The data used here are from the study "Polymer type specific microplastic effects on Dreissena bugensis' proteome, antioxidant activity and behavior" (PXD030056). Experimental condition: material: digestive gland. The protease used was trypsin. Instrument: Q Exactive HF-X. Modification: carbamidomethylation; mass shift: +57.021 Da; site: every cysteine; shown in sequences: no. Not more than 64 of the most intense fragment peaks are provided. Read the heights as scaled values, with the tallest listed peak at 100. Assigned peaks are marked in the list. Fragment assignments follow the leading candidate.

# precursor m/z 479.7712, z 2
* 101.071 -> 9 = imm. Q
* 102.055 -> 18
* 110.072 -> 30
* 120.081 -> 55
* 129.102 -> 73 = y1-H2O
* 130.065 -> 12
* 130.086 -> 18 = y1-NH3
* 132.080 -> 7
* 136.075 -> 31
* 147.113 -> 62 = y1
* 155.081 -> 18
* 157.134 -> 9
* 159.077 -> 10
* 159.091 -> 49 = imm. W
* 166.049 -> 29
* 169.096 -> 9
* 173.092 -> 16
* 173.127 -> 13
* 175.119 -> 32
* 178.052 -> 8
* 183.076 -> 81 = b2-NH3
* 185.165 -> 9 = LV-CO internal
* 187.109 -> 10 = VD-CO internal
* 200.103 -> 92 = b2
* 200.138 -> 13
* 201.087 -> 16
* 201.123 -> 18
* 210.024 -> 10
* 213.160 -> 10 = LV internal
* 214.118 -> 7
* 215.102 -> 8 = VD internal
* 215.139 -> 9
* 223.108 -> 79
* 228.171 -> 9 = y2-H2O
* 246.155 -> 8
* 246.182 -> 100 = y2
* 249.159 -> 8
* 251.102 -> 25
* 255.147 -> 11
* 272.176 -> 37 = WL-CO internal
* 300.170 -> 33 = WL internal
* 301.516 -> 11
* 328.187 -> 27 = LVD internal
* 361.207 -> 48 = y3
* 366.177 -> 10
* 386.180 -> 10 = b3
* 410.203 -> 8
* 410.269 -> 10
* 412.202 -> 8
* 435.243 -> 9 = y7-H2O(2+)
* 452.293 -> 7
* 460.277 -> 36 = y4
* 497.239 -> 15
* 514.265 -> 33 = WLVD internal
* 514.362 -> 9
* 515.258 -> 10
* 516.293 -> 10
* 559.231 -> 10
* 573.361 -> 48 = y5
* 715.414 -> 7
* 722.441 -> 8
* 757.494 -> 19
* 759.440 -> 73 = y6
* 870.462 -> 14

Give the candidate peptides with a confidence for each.
AQWLVDVK
Probability correct: 99%

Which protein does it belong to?
Adenosine kinase (DPMN_025566, A0A9D4LPI6, Dreissena polymorpha), residues 100 to 107.